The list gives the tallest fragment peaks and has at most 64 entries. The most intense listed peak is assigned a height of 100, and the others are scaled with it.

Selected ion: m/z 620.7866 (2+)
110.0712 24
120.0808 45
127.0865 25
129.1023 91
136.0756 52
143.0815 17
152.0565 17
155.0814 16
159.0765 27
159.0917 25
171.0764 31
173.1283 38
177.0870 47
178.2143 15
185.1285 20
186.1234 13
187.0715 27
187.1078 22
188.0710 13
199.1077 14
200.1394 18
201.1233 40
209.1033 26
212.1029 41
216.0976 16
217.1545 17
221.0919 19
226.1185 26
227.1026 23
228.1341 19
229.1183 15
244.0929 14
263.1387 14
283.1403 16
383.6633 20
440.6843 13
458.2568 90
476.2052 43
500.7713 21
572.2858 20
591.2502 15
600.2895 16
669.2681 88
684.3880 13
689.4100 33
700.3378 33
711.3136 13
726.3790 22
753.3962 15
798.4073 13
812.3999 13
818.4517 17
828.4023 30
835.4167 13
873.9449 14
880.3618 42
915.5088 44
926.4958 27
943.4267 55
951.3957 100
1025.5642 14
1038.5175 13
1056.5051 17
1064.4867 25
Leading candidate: AHVDDMPNALSA 0.99
Calculated monoisotopic mass: 1239.5554 Da | Precursor mass error: +2.6 ppm | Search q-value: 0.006 | Protein match: Hemoglobin subunit alpha (HBA1, P69905) | Protein positions: 72-83
Annotation:
ion	m/z
imm(H)	110.0712
y2-H2O	159.0765
y2	177.0870
b2	209.1033
internal-PNA	283.1403
b7²⁺	383.6633
b8²⁺	440.6843
b9²⁺	476.2052
b6	669.2681
b8	880.3618
b9	951.3957
b10	1064.4867

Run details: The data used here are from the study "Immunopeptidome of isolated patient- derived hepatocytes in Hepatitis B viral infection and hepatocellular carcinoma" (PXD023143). The biological source of the sample is Homo sapiens. Sample conditions: extract: HLA-I bound peptides (immunoprecipitation). Which protease was used? None; the peptides were measured undigested. The instrument in this experiment was Orbitrap Fusion Lumos; ions were fragmented by HCD.